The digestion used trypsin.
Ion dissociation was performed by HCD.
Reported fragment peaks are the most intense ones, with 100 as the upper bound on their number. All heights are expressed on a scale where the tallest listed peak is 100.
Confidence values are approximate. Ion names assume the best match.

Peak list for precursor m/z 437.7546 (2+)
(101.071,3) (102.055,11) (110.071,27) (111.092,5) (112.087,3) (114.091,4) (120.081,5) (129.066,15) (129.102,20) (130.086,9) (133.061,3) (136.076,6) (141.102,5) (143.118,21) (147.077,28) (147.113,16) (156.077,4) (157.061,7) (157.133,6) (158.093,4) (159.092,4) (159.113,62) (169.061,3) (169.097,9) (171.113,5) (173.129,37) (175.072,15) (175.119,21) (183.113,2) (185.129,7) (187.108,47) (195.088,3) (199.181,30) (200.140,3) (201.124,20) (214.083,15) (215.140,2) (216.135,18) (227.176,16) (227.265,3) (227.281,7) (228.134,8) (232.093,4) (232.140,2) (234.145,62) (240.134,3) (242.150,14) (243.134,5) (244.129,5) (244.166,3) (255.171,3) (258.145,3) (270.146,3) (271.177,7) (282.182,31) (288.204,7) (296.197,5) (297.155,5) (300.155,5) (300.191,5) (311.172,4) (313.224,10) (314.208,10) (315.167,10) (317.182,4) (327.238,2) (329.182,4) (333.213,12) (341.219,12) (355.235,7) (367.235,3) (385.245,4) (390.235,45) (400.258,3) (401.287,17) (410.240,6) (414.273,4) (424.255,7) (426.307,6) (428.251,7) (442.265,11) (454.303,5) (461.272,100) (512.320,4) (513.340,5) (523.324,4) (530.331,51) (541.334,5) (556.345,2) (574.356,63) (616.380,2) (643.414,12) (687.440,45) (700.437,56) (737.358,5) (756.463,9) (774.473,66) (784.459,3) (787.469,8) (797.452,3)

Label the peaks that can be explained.
175.12 [y1], 288.20 [y2], 401.29 [y3], 530.33 [y4], 643.41 [y5], 700.44 [y6], 787.47 [y7], 175.07 [b2], 232.09 [b3], 158.09 [y1-NH3], 271.18 [y2-NH3], 512.32 [y4-H2O], 157.06 [b2-H2O], 214.08 [b3-H2O], 147.08 [a2], 102.06 [immonium E], 112.09 [immonium R-NH3]

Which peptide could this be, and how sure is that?
SSGIELIR - very high, 99%